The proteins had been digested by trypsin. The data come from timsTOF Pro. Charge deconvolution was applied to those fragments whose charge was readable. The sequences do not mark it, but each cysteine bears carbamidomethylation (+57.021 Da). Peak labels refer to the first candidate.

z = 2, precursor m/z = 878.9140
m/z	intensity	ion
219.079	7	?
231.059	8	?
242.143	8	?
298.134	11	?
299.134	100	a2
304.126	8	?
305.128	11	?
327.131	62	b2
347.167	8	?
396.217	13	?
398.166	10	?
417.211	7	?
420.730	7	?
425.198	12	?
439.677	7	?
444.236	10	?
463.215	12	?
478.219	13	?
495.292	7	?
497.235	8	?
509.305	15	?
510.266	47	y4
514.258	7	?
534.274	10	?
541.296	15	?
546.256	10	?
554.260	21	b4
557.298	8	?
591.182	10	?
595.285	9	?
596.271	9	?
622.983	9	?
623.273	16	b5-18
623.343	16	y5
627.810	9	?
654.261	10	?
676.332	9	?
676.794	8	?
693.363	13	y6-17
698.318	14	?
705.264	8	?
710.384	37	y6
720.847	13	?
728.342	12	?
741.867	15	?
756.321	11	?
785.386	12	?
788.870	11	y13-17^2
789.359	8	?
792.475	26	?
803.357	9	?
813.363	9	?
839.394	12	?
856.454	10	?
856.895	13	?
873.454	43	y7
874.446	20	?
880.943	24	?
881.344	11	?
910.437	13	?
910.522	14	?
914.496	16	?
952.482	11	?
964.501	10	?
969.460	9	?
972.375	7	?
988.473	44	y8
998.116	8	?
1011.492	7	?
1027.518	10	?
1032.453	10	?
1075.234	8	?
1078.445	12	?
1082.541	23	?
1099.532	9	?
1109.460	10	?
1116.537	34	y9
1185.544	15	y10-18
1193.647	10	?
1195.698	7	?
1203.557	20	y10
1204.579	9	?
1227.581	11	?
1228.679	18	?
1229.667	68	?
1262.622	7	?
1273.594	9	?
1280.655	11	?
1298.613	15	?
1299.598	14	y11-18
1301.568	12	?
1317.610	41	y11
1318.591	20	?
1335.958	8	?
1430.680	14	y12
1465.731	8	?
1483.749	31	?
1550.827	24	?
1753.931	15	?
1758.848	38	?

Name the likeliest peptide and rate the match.
YYINSQDYSIFSTR
Estimated probability: 99%